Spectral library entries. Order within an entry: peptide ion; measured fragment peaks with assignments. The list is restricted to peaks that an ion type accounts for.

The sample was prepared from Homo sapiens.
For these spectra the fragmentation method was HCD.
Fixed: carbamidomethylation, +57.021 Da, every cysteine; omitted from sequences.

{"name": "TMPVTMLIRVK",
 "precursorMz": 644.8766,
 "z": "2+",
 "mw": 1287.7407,
 "mz_array": [1056.654, 1039.633, 959.607, 860.535, 759.488, 628.448, 528.832, 519.828, 515.365, 430.769, 429.218, 402.281, 298.176, 280.164, 246.181, 233.095, 205.100, 201.123, 197.128, 173.128, 169.133, 147.112, 130.086, 129.102],
 "intensity_array": [64, 3, 16, 70, 17, 18, 100, 10, 10, 6, 3, 7, 12, 4, 3, 10, 28, 7, 24, 7, 35, 11, 8, 23],
 "label": ["y9", "y9-NH3", "y8", "y7", "y6", "y5", "y9++", "y9-H2O++", "y4", "y7++", "b4", "y3", "int PVT", "int PVT-H2O", "y2", "b2", "a2", "int VT", "int PV", "int VT-CO", "int PV-CO", "y1", "y1-NH3", "y1-H2O"]}
Reliability: secure, 99%

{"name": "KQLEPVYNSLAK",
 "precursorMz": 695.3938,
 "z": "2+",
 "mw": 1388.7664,
 "mz_array": [1244.665, 1133.626, 1020.541, 891.498, 532.317, 499.292, 481.281, 474.237, 418.268, 386.205, 371.194, 365.147, 352.236, 347.137, 331.236, 315.168, 278.115, 257.162, 242.151, 240.135, 239.151, 218.151, 201.125, 197.130, 169.134, 147.114, 136.076, 130.087, 129.103],
 "intensity_array": [17, 41, 19, 100, 19, 21, 18, 12, 49, 20, 19, 45, 13, 59, 21, 17, 52, 23, 16, 33, 29, 50, 12, 22, 14, 22, 27, 13, 89],
 "label": ["y11-NH3", "y10", "y9", "y8", "y5", "b4", "b4-H2O", "int PVYN", "y4", "int NSLA", "int QLE", "int YNS", "b3-H2O", "int YNS-H2O", "y3", "int NSL", "int YN", "b2", "int QL", "b2-NH3", "b2-H2O", "y2", "y2-NH3", "int PV", "int PV-CO", "y1", "immonium Y", "y1-NH3", "y1-H2O"]}
Reliability: secure, 99%

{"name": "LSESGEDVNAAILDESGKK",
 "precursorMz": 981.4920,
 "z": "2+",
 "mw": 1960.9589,
 "mz_array": [1359.715, 1244.697, 1145.624, 1128.589, 1031.577, 960.539, 889.501, 817.365, 776.420, 663.333, 645.328, 548.310, 530.296, 456.209, 419.263, 389.133, 332.229, 312.159, 302.100, 274.105, 273.157, 245.079, 217.084, 201.125, 199.073, 187.071, 186.125, 183.113, 147.113, 129.103],
 "intensity_array": [34, 44, 77, 13, 51, 66, 59, 9, 100, 60, 8, 53, 12, 9, 34, 27, 7, 7, 13, 10, 9, 10, 13, 27, 12, 8, 10, 13, 8, 46],
 "label": ["y13", "y12", "y11", "y11-NH3", "y10", "y9", "y8", "b8", "y7", "y6", "y6-H2O", "y5", "y5-H2O", "b5-H2O", "y4", "int SGED", "y3", "b3-H2O", "int GED", "int ESG", "int SGK", "int ED", "int SE", "b2", "int SE-H2O", "int GE", "int GK", "b2-H2O", "y1", "y1-H2O"]}
Reliability: secure, 99%

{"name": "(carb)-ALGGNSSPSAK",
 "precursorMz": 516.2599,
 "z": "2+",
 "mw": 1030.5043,
 "mz_array": [917.469, 804.385, 787.358, 786.376, 747.363, 730.341, 690.343, 673.320, 576.298, 558.288, 489.266, 402.235, 384.224, 342.178, 305.183, 285.156, 228.134, 218.150, 200.140, 171.113, 147.113, 143.118, 130.086, 129.102],
 "intensity_array": [10, 100, 13, 11, 26, 4, 10, 4, 18, 4, 17, 77, 9, 4, 8, 10, 24, 8, 7, 6, 9, 6, 7, 9],
 "label": ["y10", "y9", "y9-NH3", "y9-H2O", "y8", "y8-NH3", "y7", "y7-NH3", "y6", "y6-H2O", "y5", "y4", "y4-H2O", "b4", "y3", "b3", "b2", "y2", "a2", "int LG", "y1", "int LG-CO", "y1-NH3", "y1-H2O"]}
Reliability: secure, 99%

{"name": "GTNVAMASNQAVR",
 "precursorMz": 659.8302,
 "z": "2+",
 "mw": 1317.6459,
 "mz_array": [1046.544, 947.474, 876.438, 745.396, 674.360, 587.328, 443.227, 372.188, 344.193, 273.119, 255.109, 214.119, 186.124, 175.119, 171.113, 159.077],
 "intensity_array": [12, 100, 62, 47, 28, 7, 5, 6, 11, 21, 19, 7, 14, 24, 6, 6],
 "label": ["y10", "y9", "y8", "y7", "y6", "y5", "b5", "b4", "a4", "b3", "b3-H2O", "int NV", "int NV-CO", "y1", "int VA", "b2"]}
Reliability: secure, 99%